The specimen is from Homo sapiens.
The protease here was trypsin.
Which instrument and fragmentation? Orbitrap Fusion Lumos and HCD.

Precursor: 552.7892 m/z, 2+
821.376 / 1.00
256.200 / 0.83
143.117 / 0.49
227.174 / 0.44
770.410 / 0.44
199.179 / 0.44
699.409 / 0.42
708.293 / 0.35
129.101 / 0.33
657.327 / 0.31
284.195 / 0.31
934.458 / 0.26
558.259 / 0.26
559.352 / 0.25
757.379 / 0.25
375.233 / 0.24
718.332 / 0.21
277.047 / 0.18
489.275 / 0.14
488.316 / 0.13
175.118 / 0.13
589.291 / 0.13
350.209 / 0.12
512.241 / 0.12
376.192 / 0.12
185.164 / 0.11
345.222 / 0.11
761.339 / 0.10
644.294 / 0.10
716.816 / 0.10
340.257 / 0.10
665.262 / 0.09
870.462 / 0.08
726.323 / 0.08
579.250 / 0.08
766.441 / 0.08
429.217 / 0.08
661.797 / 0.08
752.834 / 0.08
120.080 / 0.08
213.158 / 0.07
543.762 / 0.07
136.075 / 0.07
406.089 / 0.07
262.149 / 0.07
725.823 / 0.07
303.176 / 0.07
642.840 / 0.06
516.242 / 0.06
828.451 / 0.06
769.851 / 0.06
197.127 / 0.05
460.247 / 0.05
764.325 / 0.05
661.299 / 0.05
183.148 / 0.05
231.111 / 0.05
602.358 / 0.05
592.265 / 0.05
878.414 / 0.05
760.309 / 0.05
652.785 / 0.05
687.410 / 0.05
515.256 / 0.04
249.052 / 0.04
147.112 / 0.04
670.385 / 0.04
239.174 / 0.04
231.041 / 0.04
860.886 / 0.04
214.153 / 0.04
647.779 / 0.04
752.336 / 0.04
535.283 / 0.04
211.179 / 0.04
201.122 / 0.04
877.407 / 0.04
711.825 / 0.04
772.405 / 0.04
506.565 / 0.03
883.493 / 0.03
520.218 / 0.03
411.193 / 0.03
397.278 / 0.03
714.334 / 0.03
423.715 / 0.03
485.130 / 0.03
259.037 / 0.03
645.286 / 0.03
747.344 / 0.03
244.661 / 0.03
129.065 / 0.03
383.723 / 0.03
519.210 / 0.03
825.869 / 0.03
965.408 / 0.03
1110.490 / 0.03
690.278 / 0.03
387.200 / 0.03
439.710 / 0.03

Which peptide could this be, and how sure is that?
{"[Carbamidomethyl]-LLIEM[Oxidation]EQR": "85%", "none of these": "15%"}

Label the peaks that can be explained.
y6 at 821.376; a2 at 256.200; a1 at 143.117; y5 at 708.293; b2 at 284.195; y7 at 934.458; y6-CH4SO at 757.379; y1 at 175.118; y5-CH4SO at 644.294; y7-CH4SO at 870.462; y4 at 579.250; y2 at 303.176; y4-CH4SO at 515.256; y6 2+ at 411.193; b3 at 397.278; IEM[Oxidation]E internal at 519.210; y5-H2O at 690.278